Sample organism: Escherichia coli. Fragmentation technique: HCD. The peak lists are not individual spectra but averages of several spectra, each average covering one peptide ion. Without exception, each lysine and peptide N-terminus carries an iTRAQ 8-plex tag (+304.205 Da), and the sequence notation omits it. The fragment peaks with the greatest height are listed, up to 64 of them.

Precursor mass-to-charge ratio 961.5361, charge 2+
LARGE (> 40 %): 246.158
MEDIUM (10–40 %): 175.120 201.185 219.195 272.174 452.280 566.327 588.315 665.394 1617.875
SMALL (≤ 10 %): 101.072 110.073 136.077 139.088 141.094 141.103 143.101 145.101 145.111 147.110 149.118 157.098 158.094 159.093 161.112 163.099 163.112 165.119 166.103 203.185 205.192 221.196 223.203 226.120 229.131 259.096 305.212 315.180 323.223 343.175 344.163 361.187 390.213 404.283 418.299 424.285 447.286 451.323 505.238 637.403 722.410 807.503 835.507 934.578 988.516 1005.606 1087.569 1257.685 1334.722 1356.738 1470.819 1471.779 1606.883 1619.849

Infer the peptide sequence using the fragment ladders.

A neutral mass of 1921.058 Da follows from the precursor at m/z 961.5361 with charge 2+.

y-ion ladder, read starting at the C-terminus, from H2O plus a proton (19.018):
y1 175.120: +156.102 = R
y2 246.158: +71.038 = A
y3 361.187: +115.029 = perhaps D
y5 588.315: +227.128 = possibly A + R, or L/I + N, or Q + V
y? 988.516: +400.201 = residues not identified by this step
y? 1087.569: +99.053 = V
y? 1257.685: +170.116 = possibly A + V, or G + L/I
y? 1356.738: +99.053 = V
Beyond the last y ion, up to the whole peptide (MH+): 565.33 = possibly F + N, after taking off the terminal +304.21

In the b series, reading runs from the N-terminus and begins at a proton (1.007):
b1 452.280: +451.273 = F with the terminal +304.21
b2 566.327: +114.047 = N
b3 665.394: +99.067 = V
b4 722.410: +57.016 = G
b5 835.507: +113.097 = L/I
b6 934.578: +99.071 = V
b7 1005.606: +71.028 = A

Across the two ladders, b 1005.606 to the complement of y 588.315: 329.15 = residues not identified by this step

These steps get as far as FNVGLVA(329.15 Da)(227.128 Da)(115.029 Da)AR, leaving the gaps open. L = Leu or Ile.

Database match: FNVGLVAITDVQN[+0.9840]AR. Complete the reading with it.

329.15 = ITD (calculated 329.159)
227.128 = VQ (calculated 227.127)
115.029 = N[+0.9840] (calculated 115.027)
Total: 1921.058 Da calculated, 1921.058 Da from the precursor.

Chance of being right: 0.99
Annotation: 101.07 [Q immonium], 157.10 [internal VG], 158.09 [y(1)-NH3], 175.12 [y(1)], 229.13 [y(2)-NH3], 246.16 [y(2)], 305.21 [whole tag], 343.18 [y(3)-H2O], 344.16 [y(3)-NH3], 361.19 [y(3)], 424.29 [a(1)], 452.28 [b(1)], 566.33 [b(2)], 588.32 [y(5)], 637.40 [a(3)], 665.39 [b(3)], 722.41 [b(4)], 807.50 [a(5)], 835.51 [b(5)], 934.58 [b(6)], 988.52 [y(9)], 1005.61 [b(7)], 1087.57 [y(10)], 1257.69 [y(12)], 1356.74 [y(13)], 1470.82 [y(14)]